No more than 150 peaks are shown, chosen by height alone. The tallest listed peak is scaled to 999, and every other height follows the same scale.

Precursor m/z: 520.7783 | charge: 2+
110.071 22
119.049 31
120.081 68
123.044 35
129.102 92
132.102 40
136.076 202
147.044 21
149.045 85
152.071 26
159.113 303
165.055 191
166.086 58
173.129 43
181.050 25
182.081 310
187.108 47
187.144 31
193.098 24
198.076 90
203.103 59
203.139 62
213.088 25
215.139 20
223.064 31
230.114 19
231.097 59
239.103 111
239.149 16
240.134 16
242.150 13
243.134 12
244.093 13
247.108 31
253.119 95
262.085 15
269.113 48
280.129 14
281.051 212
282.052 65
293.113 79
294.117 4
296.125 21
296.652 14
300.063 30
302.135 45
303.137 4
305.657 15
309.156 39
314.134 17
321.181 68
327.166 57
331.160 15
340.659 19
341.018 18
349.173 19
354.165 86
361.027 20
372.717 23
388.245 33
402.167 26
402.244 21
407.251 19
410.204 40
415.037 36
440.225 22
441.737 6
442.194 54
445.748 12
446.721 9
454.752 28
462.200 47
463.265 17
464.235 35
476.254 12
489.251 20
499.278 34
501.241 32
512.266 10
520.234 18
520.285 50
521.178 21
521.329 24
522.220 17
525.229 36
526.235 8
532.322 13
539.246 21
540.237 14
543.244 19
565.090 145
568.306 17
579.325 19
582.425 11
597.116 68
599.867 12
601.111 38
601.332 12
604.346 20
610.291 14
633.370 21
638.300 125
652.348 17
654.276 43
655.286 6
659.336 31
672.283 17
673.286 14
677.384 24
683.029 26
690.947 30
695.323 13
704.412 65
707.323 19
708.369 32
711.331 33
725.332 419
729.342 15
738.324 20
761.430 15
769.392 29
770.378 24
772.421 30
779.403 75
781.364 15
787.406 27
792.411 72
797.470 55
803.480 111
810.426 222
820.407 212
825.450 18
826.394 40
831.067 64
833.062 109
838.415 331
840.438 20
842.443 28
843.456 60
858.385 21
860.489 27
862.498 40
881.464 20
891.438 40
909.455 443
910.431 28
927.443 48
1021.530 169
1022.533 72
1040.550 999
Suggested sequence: DQTRHSLAL (confident, 99%)
PTMs: none
Chemical formula: C43H73N15O15
Error: +1.0 ppm
Explained intensity: 36%
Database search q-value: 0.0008
Measured neutral mass: 1039.542 Da
Assigned peaks: 110.071 [immonium H], 132.102 [y1], 203.139 [y2], 244.093 [b2], 354.165 [b6-H2O^2], 446.721 [b8-NH3^2], 454.752 [y8-NH3^2], 463.265 [y8^2], 501.241 [b4], 512.266 [parent-NH3^2], 638.300 [b5], 707.323 [b6-H2O], 725.332 [b6], 797.470 [y7], 810.426 [a7], 820.407 [b7-H2O], 838.415 [b7], 881.464 [a8], 891.438 [b8-H2O], 909.455 [b8], 1040.550 [parent]

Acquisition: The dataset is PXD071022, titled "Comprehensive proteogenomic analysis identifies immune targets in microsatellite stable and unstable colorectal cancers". This one is from Homo sapiens. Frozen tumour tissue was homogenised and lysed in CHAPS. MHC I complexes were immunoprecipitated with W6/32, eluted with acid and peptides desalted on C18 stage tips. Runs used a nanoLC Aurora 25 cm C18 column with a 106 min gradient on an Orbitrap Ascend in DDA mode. The sample: material: primary tumor tissue (colon); clinical group: colorectal adenocarcinoma; extract: HLA class I peptides (W6/32 immunoprecipitation). No protease digestion was performed before the peptides were measured. What were the spectra measured on? Orbitrap Ascend.